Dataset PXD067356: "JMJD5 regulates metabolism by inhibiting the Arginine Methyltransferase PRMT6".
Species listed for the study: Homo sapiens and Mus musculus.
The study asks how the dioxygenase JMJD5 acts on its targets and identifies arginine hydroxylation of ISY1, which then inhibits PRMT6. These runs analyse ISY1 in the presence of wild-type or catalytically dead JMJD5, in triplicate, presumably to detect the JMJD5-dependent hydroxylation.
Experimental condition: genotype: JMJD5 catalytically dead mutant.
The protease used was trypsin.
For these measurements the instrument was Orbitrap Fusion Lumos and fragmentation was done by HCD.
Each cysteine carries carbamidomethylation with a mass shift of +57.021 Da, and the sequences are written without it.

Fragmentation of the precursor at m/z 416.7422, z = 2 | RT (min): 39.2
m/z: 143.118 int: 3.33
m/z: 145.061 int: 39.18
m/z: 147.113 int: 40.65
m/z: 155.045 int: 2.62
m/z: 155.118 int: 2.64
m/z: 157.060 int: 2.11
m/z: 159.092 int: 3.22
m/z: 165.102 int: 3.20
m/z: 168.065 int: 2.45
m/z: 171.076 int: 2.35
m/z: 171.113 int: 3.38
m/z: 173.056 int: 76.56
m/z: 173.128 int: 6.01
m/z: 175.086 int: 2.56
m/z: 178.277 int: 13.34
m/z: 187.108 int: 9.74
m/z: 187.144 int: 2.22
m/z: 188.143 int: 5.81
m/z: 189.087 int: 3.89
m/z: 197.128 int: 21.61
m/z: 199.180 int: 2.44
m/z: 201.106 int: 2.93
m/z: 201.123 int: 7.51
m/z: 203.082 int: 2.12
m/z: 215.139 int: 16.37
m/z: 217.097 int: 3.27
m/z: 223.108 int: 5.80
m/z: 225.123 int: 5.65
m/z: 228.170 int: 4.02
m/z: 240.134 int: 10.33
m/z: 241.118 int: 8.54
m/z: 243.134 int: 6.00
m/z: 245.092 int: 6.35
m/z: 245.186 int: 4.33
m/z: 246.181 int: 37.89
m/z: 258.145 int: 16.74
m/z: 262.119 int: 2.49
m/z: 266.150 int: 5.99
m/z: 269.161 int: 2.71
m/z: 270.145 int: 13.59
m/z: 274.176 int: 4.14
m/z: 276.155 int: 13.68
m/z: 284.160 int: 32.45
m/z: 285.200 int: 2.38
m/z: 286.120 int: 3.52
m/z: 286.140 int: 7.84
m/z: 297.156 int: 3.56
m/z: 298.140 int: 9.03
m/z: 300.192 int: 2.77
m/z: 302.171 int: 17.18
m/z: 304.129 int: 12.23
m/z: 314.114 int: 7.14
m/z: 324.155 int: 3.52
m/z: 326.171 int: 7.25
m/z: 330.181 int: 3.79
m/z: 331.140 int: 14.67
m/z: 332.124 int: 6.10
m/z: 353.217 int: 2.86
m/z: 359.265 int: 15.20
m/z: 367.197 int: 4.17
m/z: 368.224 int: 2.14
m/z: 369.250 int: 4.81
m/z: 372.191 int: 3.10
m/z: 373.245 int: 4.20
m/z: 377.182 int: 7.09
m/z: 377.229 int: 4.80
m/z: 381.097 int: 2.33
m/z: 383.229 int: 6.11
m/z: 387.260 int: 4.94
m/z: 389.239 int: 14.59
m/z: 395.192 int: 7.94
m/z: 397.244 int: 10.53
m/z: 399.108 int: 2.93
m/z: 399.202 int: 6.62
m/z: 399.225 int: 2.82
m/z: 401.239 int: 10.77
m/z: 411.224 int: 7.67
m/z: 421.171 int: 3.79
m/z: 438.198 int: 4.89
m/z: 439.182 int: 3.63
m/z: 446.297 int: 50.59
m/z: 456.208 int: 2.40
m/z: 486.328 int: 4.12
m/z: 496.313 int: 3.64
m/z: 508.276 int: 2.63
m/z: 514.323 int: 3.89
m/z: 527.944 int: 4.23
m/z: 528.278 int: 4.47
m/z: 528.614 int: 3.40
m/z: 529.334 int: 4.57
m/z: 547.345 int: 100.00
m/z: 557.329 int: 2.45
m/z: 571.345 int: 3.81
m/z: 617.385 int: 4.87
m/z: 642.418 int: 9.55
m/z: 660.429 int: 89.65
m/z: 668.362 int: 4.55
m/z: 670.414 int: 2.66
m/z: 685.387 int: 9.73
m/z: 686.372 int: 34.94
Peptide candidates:
1. [+43.0058]-ELTSLVK, 90%
Theoretical neutral mass: 831.4702 Da
Intensity explained: 61%
Backbone bonds with an ion: 6 of 6
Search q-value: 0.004
Precursor neutral mass: 831.470 Da
Order taken from the database: none
Fragment assignments: 147.113 -> y1, 246.181 -> y2, 359.265 -> y3, 446.297 -> y4, 547.345 -> y5, 274.176 -> y5²⁺, 660.429 -> y6, 173.056 -> b1, 286.140 -> b2, 686.372 -> b6, 228.170 -> y2-H2O, 215.139 -> y4-NH3²⁺, 529.334 -> y5-H2O, 642.418 -> y6-H2O, 456.208 -> b4-H2O, 668.362 -> b6-H2O, 145.061 -> a1, 258.145 -> a2, 171.076 -> int. TS-H2O, 173.128 -> int. SL-CO, 189.087 -> int. TS, 201.123 -> int. SL, 284.160 -> int. LTS-H2O, 300.192 -> int. SLV, 302.171 -> int. LTS, 401.239 -> int. TSLV